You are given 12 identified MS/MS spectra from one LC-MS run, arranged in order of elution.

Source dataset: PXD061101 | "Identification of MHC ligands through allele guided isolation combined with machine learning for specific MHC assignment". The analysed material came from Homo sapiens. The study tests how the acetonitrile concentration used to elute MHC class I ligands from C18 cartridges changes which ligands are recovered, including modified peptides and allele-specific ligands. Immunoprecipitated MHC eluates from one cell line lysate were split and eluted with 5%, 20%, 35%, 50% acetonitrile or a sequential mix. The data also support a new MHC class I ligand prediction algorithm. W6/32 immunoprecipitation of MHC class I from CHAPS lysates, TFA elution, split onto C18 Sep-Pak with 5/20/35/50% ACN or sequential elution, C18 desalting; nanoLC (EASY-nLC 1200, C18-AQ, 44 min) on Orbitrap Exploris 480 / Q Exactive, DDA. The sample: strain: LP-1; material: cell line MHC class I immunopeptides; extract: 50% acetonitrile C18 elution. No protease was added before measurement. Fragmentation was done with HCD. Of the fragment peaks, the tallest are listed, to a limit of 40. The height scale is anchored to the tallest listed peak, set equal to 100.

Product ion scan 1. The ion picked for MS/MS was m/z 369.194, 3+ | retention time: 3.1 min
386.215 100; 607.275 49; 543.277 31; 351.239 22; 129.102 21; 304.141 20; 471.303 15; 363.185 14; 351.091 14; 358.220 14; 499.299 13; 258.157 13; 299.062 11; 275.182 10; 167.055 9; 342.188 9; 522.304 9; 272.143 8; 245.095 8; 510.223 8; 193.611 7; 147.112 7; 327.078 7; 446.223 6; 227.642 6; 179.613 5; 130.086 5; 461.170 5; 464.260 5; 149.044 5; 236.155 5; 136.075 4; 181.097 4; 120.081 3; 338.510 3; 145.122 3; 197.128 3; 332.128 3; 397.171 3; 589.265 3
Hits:
  RTQIPM(ox)SEK (almost certain, 99%)
Elemental formula: C45H80N14O16S
Cleavages seen: 6 of 8
Precursor neutral mass: 1104.560 Da
Order not shown by the fragments: R1-T2, S7-E8
Assigned peaks: 129.102 -> y1-H2O+, 130.086 -> y1-NH3+, 147.112 -> y1+, 193.611 -> b3++, 245.095 -> int. PM(ox), 258.157 -> b2+, 272.143 -> y5-CH4SO++, 304.141 -> y5++, 332.128 -> int. PM(ox)S, 358.220 -> a3+, 363.185 -> y3+, 386.215 -> b3+, 446.223 -> y4-CH4SO+, 461.170 -> int. PM(ox)SE, 471.303 -> a4+, 499.299 -> b4+, 510.223 -> y4+, 543.277 -> y5-CH4SO+, 589.265 -> y5-H2O+, 607.275 -> y5+

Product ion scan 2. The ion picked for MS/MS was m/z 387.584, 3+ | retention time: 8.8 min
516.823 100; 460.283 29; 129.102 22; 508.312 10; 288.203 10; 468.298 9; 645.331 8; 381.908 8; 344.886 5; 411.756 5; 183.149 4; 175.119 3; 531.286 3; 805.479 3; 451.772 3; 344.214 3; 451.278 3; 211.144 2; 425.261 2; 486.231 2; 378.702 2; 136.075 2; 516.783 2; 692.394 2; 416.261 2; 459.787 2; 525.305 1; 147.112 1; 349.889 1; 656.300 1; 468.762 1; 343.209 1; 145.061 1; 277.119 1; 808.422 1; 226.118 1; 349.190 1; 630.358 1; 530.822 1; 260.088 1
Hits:
  KPLLQRHRL (almost certain, 99%)
Elemental formula: C52H93N19O11
Cleavages seen: 5 of 8
Precursor neutral mass: 1159.730 Da
Order not shown by the fragments: L4-R6, R8-L9
Assigned peaks: 183.149 -> int. PL-CO, 211.144 -> int. PL, 288.203 -> y2+, 344.886 -> y8+++, 381.908 -> p-NH3+++, 411.756 -> y6++, 425.261 -> y3+, 459.787 -> y7-NH3++, 468.298 -> y7++, 508.312 -> y8-NH3++, 516.823 -> y8++, 692.394 -> y5-NH3+, 805.479 -> y6-NH3+

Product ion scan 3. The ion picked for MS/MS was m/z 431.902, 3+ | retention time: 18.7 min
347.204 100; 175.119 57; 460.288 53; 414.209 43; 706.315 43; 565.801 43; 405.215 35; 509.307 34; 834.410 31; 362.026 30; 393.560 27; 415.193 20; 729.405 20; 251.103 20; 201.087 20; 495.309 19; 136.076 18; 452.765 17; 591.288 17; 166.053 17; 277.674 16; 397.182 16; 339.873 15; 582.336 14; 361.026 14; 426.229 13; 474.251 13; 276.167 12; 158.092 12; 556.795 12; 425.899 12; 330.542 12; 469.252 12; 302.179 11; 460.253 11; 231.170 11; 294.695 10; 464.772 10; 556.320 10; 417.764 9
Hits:
  DYRVGDKIATR (almost certain, 99%)
Elemental formula: C55H92N18O18
Cleavages seen: 7 of 10
Precursor neutral mass: 1292.684 Da
Order not shown by the fragments: Y2-G5
Assigned peaks: 136.076 -> imm Y, 158.092 -> y1-NH3+, 175.119 -> y1+, 251.103 -> a2+, 276.167 -> y2+, 294.695 -> y5++, 347.204 -> y3+, 393.560 -> y10+++, 425.899 -> p-H2O+++, 426.229 -> p-NH3+++, 460.288 -> y4+, 474.251 -> b8++, 591.288 -> b5+, 706.315 -> b6+, 834.410 -> b7+

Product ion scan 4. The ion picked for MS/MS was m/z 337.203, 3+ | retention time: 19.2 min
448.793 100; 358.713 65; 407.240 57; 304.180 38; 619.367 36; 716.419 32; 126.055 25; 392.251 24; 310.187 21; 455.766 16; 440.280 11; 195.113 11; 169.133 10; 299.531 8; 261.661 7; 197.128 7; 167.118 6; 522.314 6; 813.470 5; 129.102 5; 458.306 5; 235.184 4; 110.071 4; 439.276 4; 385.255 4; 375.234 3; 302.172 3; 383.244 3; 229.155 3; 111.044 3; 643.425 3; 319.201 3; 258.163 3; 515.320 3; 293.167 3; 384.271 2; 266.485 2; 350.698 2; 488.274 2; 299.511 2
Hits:
  VPPPPHRPL (almost certain, 99%)
Elemental formula: C48H76N14O10
Cleavages seen: 7 of 8
Precursor neutral mass: 1008.587 Da
Order not shown by the fragments: P8-L9
Assigned peaks: 110.071 -> imm H, 167.118 -> int. PP-CO, 169.133 -> a2+, 195.113 -> int. PP, 197.128 -> b2+, 229.155 -> y2+, 261.661 -> y4++, 304.180 -> y8+++, 310.187 -> y5++, 358.713 -> y6++, 385.255 -> y3+, 407.240 -> y7++, 455.766 -> y8++, 488.274 -> int. PPHR, 522.314 -> y4+, 619.367 -> y5+, 716.419 -> y6+, 813.470 -> y7+

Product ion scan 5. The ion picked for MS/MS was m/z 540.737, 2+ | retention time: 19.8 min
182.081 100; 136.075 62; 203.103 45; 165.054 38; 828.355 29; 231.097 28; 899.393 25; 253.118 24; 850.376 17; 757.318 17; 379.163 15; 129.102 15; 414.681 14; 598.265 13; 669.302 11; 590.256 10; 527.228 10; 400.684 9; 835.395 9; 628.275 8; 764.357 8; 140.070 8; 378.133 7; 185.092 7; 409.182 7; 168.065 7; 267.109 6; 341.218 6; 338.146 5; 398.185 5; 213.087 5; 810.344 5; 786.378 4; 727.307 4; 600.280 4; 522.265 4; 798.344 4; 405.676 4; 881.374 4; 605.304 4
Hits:
  TEM(ox)IHEAAY (almost certain, 99%)
Elemental formula: C46H69N11O17S
Cleavages seen: 7 of 8
Precursor neutral mass: 1079.459 Da
Order not shown by the fragments: T1-E2
Assigned peaks: 136.075 -> imm Y, 182.081 -> y1+, 203.103 -> a2+, 213.087 -> b2-H2O+, 231.097 -> b2+, 253.118 -> y2+, 267.109 -> int. HE, 338.146 -> int. HEA, 378.133 -> b3+, 379.163 -> b6++, 398.185 -> int. M(ox)IH, 405.676 -> b7-H2O++, 409.182 -> int. HEAA, 414.681 -> b7++, 527.228 -> int. EM(ox)IH, 590.256 -> y5+, 600.280 -> a5+, 628.275 -> b5+, 757.318 -> b6+, 764.357 -> b7-CH4SO+, 786.378 -> y7-CH4SO+, 810.344 -> b7-H2O+, 828.355 -> b7+, 835.395 -> b8-CH4SO+, 850.376 -> y7+, 881.374 -> b8-H2O+, 899.393 -> b8+

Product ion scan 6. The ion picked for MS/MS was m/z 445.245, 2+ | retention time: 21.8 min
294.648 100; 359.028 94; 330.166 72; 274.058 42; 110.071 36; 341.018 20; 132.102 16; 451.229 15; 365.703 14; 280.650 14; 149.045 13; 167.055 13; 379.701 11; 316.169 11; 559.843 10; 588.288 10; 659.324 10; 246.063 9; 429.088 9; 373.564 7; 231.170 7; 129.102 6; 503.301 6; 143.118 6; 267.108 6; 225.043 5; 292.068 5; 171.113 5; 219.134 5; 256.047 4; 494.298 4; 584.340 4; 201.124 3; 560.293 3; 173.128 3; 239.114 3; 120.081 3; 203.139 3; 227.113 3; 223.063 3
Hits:
  HEIAHAVL (highly likely, 90%)
Elemental formula: C40H64N12O11
Cleavages seen: 5 of 7
Precursor neutral mass: 888.475 Da
Order not shown by the fragments: H1-E2, I3-A4
Assigned peaks: 110.071 -> imm H, 132.102 -> y1+, 143.118 -> int. AV-CO, 171.113 -> int. AV, 231.170 -> y2+, 239.114 -> a2+, 267.108 -> b2+, 294.648 -> b5++, 330.166 -> b6++, 379.701 -> b7++, 451.229 -> b4+, 560.293 -> a5+, 588.288 -> b5+, 659.324 -> b6+

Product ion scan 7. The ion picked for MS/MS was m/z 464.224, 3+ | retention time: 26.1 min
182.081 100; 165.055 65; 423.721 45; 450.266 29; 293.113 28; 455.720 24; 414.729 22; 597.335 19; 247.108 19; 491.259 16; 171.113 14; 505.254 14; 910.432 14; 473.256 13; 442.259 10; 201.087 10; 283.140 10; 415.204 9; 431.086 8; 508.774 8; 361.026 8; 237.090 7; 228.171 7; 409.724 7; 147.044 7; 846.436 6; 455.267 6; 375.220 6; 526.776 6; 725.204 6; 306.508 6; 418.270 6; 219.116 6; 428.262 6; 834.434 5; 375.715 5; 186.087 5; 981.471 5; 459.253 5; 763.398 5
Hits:
  KVKDEYM(ox)VAEY (almost certain, 99%)
Elemental formula: C62H95N13O21S
Cleavages seen: 5 of 10
Precursor neutral mass: 1389.650 Da
Order not shown by the fragments: K1-V2, K3-Y6, A9-E10
Assigned peaks: 182.081 -> y1+, 228.171 -> b2+, 293.113 -> y2-H2O+, 455.720 -> b7++, 505.254 -> b8++, 763.398 -> b6+, 846.436 -> b7-CH4SO+, 910.432 -> b7+

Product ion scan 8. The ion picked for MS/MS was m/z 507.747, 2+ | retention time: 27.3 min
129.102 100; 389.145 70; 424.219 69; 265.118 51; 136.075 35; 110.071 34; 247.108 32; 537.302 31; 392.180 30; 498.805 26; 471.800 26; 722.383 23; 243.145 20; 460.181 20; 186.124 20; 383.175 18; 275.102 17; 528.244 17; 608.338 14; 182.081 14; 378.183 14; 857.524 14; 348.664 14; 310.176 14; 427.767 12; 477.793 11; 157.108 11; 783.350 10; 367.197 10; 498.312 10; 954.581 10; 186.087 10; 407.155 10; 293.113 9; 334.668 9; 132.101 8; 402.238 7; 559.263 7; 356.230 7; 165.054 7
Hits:
  EYNAIGGKY (almost certain, 99%)
Elemental formula: C46H67N11O15
Cleavages seen: 7 of 8
Precursor neutral mass: 1013.479 Da
Order not shown by the fragments: E1-Y2
Assigned peaks: 136.075 -> imm Y, 182.081 -> y1+, 186.087 -> int. NA, 186.124 -> int. GK, 243.145 -> int. GGK, 265.118 -> a2+, 275.102 -> b2-H2O+, 293.113 -> b2+, 310.176 -> y2+, 356.230 -> int. IGGK, 367.197 -> y3+, 389.145 -> b3-H2O+, 407.155 -> b3+, 424.219 -> y4+, 460.181 -> b4-H2O+, 537.302 -> y5+, 608.338 -> y6+, 722.383 -> y7+

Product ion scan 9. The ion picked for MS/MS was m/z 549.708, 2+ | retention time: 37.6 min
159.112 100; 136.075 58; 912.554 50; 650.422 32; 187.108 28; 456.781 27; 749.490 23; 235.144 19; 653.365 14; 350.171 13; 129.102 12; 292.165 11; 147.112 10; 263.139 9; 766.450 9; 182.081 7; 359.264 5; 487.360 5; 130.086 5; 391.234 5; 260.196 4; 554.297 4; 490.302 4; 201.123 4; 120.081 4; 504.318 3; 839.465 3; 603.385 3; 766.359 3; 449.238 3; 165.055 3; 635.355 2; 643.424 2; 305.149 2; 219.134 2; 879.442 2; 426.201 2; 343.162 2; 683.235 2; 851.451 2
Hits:
  NEEYM(ox)YAY (highly likely, 90%)
Elemental formula: C49H63N9O18S
Cleavages seen: 2 of 7
Precursor neutral mass: 1097.401 Da
Order not shown by the fragments: N1-M5, Y6-A7
Assigned peaks: 136.075 -> imm Y, 182.081 -> y1+, 683.235 -> b5+

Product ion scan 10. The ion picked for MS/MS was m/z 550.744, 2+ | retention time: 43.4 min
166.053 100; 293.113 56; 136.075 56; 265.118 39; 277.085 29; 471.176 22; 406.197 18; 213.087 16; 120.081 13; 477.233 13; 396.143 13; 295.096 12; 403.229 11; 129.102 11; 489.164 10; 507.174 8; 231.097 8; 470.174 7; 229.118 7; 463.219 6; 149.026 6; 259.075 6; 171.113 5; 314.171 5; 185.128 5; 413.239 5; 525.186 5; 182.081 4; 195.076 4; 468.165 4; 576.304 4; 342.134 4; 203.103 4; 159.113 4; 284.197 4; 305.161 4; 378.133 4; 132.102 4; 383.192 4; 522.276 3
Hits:
  YEIAVETEM(ox) (almost certain, 99%)
Elemental formula: C47H73N9O19S
Cleavages seen: 7 of 8
Precursor neutral mass: 1099.473 Da
Order not shown by the fragments: Y1-E2
Assigned peaks: 136.075 -> imm Y, 166.053 -> y1+, 171.113 -> int. AV, 185.128 -> int. IA, 229.118 -> int. VE, 231.097 -> y2-CH4SO+, 265.118 -> a2+, 277.085 -> y2-H2O+, 284.197 -> int. IAV, 293.113 -> b2+, 295.096 -> y2+, 314.171 -> int. EIA, 378.133 -> y3-H2O+, 396.143 -> y3+, 406.197 -> b3+, 413.239 -> int. EIAV, 477.233 -> b4+, 507.174 -> y4-H2O+, 525.186 -> y4+, 576.304 -> b5+

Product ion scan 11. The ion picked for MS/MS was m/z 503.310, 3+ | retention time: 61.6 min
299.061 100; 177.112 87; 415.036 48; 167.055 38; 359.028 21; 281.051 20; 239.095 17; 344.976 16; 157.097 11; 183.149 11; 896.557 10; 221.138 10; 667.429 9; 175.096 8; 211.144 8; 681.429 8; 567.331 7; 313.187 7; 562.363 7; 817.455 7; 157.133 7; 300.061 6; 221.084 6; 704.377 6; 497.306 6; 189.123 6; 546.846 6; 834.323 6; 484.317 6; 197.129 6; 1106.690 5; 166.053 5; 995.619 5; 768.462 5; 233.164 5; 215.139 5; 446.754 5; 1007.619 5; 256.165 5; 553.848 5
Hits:
  GVVGIKVDKGVVPLAG (highly likely, 90%)
Elemental formula: C69H122N18O19
Cleavages seen: 6 of 15
Precursor neutral mass: 1506.908 Da
Order not shown by the fragments: G1-V2, I5-D8, G10-L14, A15-G16
Assigned peaks: 157.097 -> b2+, 256.165 -> b3+, 313.187 -> b4+, 497.306 -> p-H2O+++, 681.429 -> b14++, 768.462 -> b8+, 896.557 -> b9+

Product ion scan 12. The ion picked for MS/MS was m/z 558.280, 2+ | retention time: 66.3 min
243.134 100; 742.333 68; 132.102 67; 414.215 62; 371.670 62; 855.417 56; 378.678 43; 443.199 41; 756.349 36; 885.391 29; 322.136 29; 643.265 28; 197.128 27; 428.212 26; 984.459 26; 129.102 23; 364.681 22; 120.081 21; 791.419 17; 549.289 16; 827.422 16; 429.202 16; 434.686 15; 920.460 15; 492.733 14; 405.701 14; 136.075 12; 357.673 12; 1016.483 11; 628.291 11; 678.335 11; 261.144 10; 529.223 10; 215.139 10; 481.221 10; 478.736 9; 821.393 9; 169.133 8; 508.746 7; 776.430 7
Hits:
  VPM(ox)HFNLEL (almost certain, 99%)
Elemental formula: C51H78N12O14S
Cleavages seen: 7 of 8
Precursor neutral mass: 1114.545 Da
Order not shown by the fragments: M3-H4
Assigned peaks: 120.081 -> imm F, 132.102 -> y1+, 169.133 -> a2+, 197.128 -> b2+, 243.134 -> y2-H2O+, 261.144 -> y2+, 371.670 -> b6++, 428.212 -> b7++, 481.221 -> b4+, 492.733 -> b8++, 508.746 -> y8++, 529.223 -> int. PM(ox)HF, 628.291 -> b5+, 643.265 -> int. PM(ox)HFN, 678.335 -> b6-CH4SO+, 742.333 -> b6+, 756.349 -> int. PM(ox)HFNL, 791.419 -> b7-CH4SO+, 827.422 -> a7+, 855.417 -> b7+, 920.460 -> b8-CH4SO+, 984.459 -> b8+, 1016.483 -> y8+